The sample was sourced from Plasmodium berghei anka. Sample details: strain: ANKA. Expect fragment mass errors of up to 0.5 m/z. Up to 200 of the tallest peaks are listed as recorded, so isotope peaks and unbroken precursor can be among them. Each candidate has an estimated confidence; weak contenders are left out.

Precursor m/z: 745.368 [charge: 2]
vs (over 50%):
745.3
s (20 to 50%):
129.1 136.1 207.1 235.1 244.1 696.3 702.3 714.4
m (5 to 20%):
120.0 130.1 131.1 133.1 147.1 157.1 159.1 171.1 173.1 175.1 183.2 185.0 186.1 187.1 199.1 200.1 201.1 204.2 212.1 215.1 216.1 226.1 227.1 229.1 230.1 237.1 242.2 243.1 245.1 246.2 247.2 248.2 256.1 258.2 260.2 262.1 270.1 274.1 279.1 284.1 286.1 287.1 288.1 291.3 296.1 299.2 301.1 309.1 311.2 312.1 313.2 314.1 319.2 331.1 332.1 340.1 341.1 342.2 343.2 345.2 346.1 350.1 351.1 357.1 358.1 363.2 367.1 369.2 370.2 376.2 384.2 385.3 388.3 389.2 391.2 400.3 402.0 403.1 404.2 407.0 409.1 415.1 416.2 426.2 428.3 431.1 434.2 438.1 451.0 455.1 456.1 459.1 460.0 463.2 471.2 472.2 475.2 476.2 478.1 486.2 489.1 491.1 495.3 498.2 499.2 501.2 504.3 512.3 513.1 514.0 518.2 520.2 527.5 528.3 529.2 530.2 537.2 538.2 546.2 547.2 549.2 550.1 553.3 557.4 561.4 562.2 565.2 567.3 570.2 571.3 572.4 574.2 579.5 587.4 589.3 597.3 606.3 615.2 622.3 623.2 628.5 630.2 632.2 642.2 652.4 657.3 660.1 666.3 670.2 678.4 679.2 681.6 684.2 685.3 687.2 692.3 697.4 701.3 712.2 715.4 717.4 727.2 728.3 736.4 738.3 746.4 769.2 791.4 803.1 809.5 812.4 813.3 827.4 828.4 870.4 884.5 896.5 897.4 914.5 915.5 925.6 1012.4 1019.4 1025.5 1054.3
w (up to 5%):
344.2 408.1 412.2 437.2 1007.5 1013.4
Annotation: 147.1 = y1 +K, 260.2 = y2 +I, 388.3 = y3 +K, 812.4 = y7, 925.6 = y8 +I, 1012.4 = y9 +S, 235.1 = b2 +AY, 350.1 = b3 +D, 478.1 = b4 +Q, 565.2 = b5 +S, 129.1 = y1-18, 714.4 = y7-98, 914.5 = y9-98, 547.2 = b5-18, 207.1 = a2, 537.2 = a5, 696.3 = parent-98(2+), 736.4 = parent-18(2+), 136.1 = immonium Y, 389.2 = y3+i, 715.4 = y7-98+i, 915.5 = y9-98+i, 1013.4 = y9+i
Sequences that fit:
  AYDQSIGSS(ph)LKIK (moderate)
  AYDQSIGS(ph)SLKIK (very weak)
Observed mass: 1488.721 Da